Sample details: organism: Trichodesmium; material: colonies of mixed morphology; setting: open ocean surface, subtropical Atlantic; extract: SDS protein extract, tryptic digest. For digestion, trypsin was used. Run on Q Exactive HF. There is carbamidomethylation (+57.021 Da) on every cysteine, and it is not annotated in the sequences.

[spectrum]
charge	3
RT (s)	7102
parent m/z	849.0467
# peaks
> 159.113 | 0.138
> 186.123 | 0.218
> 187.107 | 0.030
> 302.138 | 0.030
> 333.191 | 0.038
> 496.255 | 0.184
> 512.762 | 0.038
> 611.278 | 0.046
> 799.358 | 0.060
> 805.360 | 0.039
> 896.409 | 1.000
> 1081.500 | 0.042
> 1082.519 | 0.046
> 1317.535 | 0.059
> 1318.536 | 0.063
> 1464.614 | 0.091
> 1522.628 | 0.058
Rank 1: SVDM(ox)DFRYDTAFGKPSTDAYSR
Posterior probability: 0.90
Modifications: oxidation on M4
Formula: C110H161N29O39S
Precursor error: -1.7 ppm
Backbone bonds with an ion: 9 of 21
Neutral mass: 2544.118 Da
Order not shown by the fragments: S1-V2, M4-A11, S16-T17, A19-R22
Ion assignments: 159.11 (a2), 186.12 (GK internal), 187.11 (b2), 302.14 (b3), 333.19 (FGK internal), 496.26 (y4), 512.76 (y9^2), 611.28 (y5), 799.36 (y7), 896.41 (y8), 1317.54 (b11), 1318.54 (b11 isotope), 1464.61 (b12)